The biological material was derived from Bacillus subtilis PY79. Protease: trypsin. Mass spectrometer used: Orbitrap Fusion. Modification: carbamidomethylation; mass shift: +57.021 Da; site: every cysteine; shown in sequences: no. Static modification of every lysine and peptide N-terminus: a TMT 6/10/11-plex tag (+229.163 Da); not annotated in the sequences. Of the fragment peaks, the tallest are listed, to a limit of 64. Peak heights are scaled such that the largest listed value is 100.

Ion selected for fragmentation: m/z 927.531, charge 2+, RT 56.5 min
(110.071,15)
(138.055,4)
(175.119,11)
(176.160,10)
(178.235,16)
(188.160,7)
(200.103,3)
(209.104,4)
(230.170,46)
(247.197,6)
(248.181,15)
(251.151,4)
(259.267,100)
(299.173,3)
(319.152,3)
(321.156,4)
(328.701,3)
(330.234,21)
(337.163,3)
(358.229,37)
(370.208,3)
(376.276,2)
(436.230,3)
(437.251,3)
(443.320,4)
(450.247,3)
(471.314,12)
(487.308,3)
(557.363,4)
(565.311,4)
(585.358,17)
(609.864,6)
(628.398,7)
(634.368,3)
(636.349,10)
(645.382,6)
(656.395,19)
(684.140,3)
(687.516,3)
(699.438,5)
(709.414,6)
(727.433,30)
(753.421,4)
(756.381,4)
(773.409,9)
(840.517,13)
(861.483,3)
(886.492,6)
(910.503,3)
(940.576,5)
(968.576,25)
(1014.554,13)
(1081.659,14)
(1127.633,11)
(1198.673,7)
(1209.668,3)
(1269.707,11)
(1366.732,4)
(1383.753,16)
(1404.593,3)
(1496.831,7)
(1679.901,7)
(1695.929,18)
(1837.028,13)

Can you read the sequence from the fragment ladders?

For precursor m/z 927.531 and charge 2+: neutral mass 1853.047 Da.

Beginning at water plus a proton (19.018), read the y ions from the C-terminus:
y1 175.119: +156.101 = R
y3 437.251: +262.132 = maybe V + Y; order not shown
y4 565.311: +128.060 = Q
y5 636.349: +71.038 = A
y6 773.409: +137.060 = H
y7 886.492: +113.083 = L/I
y8 1014.554: +128.062 = Q
y9 1127.633: +113.079 = L/I
y10 1198.673: +71.040 = A
y11 1269.707: +71.034 = A
y12 1383.753: +114.046 = N
y13 1496.831: +113.078 = L/I
Difference between MH+ and the last y ion: 357.22 = Q with the terminal +229.16

b series, read from the N-terminus, beginning at a proton (1.007):
b1 358.229: +357.222 = Q with the terminal +229.16
b2 471.314: +113.085 = L/I
b3 585.358: +114.044 = N
b4 656.395: +71.037 = A
b5 727.433: +71.038 = A
b6 840.517: +113.084 = L/I
b7 968.576: +128.059 = Q
b8 1081.659: +113.083 = L/I

Sequence with mass gaps: QLNAALQLHAQ{262.132}R. L stands for leucine or isoleucine, which have the same mass.

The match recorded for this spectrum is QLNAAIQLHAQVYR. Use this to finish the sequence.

Gap 262.132 -> VY (262.132)
Its calculated mass is 1853.047 Da, and the precursor gives 1853.047.

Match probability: 0.99
Assigned peaks: {"immonium H": 110.07, "y1": 175.12, "internal-AQ": 200.10, "internal-HA": 209.10, "whole tag": 230.17, "internal-LH": 251.15, "internal-LNA": 299.17, "y2-NH3": 321.16, "a1": 330.23, "internal-HAQ": 337.16, "b1": 358.23, "internal-LNAA": 370.21, "internal-HAQV": 436.23, "y3": 437.25, "a2": 443.32, "internal-QLHA": 450.25, "b2": 471.31, "a3": 557.36, "y4": 565.31, "b3": 585.36, "b9^2": 609.86, "a4": 628.40, "y5": 636.35, "b10^2": 645.38, "b4": 656.40, "a5": 699.44, "b11^2": 709.41, "b5": 727.43, "y6-NH3": 756.38, "y6": 773.41, "b6": 840.52, "y7": 886.49, "a7": 940.58, "b7": 968.58, "y8": 1014.55, "b8": 1081.66, "y9": 1127.63, "y10": 1198.67, "y11": 1269.71, "y12-NH3": 1366.73, "y12": 1383.75, "y13": 1496.83}